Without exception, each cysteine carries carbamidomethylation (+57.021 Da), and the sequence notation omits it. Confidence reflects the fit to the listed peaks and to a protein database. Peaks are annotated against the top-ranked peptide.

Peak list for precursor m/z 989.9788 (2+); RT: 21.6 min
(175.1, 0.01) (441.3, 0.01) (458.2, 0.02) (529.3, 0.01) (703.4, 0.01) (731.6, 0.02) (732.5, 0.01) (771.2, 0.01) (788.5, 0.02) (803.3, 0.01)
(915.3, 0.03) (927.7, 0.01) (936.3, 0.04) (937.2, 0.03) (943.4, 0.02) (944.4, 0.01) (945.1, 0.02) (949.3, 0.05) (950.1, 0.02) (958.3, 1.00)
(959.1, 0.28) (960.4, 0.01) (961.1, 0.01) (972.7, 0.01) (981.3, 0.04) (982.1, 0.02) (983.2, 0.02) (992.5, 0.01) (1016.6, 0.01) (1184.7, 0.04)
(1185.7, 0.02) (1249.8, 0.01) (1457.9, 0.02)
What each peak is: y1 at 175.1, y4 at 458.2, y5 at 529.3, y8 at 788.5, b9 at 915.3
Potential peptides:
* ASSELSRPSEM(+15.99)GTTAPVSR, fairly confident, 90%
Modifications: oxidation on M11; Chemical formula: C79H135N25O32S; Calculated mass: 1977.9426 Da; Error: +0.2 ppm; Share of listed intensity explained: 5%; Bonds covered: 5 of 18; Measured neutral mass: 1977.943 Da; Stretches of unproven order: A1-S9, E10-M11, G12-T14, P16-S18

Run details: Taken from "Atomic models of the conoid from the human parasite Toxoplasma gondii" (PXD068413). The origin of the sample is Toxoplasma gondii. Enzymatic digestion was performed using trypsin. The mass spectrometer was Orbitrap Eclipse. Fragment masses are of low resolution, good to about 0.5 m/z.